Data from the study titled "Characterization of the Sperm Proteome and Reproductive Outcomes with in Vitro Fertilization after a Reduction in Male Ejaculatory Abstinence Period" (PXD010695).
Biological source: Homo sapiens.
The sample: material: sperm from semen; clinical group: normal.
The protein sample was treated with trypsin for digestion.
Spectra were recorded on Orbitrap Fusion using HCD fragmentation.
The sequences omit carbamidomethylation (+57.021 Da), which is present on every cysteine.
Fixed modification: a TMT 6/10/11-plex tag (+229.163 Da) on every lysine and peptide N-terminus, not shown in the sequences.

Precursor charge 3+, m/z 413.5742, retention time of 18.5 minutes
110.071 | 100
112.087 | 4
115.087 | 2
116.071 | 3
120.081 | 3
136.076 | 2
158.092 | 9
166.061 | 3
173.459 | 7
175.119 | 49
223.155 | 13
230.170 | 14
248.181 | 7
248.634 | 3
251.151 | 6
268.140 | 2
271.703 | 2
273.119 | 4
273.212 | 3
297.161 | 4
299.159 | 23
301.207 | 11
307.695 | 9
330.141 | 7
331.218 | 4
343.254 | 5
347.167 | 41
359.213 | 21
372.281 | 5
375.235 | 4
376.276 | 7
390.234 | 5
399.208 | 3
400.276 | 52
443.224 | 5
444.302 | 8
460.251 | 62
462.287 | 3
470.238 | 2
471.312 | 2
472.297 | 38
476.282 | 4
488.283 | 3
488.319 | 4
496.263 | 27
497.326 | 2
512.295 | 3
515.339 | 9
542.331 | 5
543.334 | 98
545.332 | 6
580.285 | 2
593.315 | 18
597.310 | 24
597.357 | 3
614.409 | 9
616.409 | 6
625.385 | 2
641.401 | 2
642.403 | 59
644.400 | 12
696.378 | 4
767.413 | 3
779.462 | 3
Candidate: EIAVHIGDR 0.99
Mods: only the fixed ones
Formula: C51[13C]4H92N15[15N]O16
Error: +2.1 ppm
Bond coverage: 7 of 8
Protein's organism: Homo sapiens
Observed mass: 1237.701 Da
Order not shown by the fragments: G7-D8
Peak annotations: 175.119 = y1 +R | 347.167 = y3 +GD | 460.251 = y4 +I | 597.310 = y5 +H | 299.159 = y5++ | 696.378 = y6 +V | 767.413 = y7 +A | 359.213 = b1 +E | 472.297 = b2 +I | 543.334 = b3 +A | 642.403 = b4 +V | 779.462 = b5 +H | 390.234 = b5++ | 158.092 = y1-NH3 | 273.119 = y2-NH3 | 330.141 = y3-NH3 | 443.224 = y4-NH3 | 580.285 = y5-NH3 | 331.218 = a1 | 444.302 = a2 | 515.339 = a3 | 614.409 = a4 | 223.155 = int HI-CO | 251.151 = int HI | 110.071 = H immonium | 112.087 = R-NH3 immonium | 230.170 = cleaved tag